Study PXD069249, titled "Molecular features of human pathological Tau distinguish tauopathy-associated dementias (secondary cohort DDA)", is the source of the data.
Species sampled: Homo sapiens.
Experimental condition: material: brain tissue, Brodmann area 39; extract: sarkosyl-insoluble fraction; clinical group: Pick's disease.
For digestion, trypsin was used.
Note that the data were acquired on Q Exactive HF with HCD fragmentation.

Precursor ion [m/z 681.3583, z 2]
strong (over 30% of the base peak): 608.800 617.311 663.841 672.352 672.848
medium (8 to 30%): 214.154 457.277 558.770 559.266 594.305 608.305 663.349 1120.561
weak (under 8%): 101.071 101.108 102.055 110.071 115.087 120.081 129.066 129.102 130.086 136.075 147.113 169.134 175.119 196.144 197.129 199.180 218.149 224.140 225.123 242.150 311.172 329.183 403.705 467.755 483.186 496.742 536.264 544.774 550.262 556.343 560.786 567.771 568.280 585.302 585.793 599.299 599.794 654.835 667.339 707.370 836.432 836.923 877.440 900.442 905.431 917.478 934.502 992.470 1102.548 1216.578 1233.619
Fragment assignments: -
Assignment: no reliable match